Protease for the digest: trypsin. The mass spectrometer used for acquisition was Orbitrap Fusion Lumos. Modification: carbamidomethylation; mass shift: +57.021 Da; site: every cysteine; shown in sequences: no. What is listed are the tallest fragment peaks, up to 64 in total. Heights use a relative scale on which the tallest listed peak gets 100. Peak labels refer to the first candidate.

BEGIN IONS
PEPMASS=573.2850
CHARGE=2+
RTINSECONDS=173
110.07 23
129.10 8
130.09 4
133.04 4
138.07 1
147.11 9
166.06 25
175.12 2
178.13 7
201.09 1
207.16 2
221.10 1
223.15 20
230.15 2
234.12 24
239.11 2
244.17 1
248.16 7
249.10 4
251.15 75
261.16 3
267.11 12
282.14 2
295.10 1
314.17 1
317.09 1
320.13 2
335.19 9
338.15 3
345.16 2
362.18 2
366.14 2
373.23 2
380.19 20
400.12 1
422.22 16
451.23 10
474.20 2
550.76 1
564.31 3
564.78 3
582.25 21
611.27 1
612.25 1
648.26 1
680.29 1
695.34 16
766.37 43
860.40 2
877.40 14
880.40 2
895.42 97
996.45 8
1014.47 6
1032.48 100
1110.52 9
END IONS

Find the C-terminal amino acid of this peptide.
K (lysine).

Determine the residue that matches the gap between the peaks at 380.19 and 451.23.
Difference 71.04, in line with alanine (A) (residue mass 71.04).

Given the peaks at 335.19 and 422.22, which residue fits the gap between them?
Gap of 87.03 observed, consistent with residue mass 87.03 for serine (S).

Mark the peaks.
147.11 y1 +K; 248.16 y2 +T; 335.19 y3 +S; 422.22 y4 +S; 582.25 y5 +C; 695.34 y6 +I; 766.37 y7 +A; 895.42 y8 +E; 1032.48 y9 +H; 251.15 b2 +LH; 380.19 b3 +E; 451.23 b4 +A; 564.31 b5 +I; 129.10 y1-H2O; 130.09 y1-NH3; 230.15 y2-H2O; 877.40 y8-H2O; 1014.47 y9-H2O; 362.18 b3-H2O; 880.40 b8-H2O; 223.15 a2; 201.09 internal EA; 239.11 internal HE-CO; 249.10 internal HE-H2O; 267.11 internal HE; 314.17 internal EAI; 320.13 internal HEA-H2O; 338.15 internal HEA; 345.16 internal AIC; 474.20 internal EAIC; 110.07 imm(H); 133.04 imm(C(cam))

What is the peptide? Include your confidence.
{"LHEAICSSTK": 0.99}

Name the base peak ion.
m/z 1032.48 is assigned as y9, that is, the last 9 residues (HEAICSSTK), charge 1+.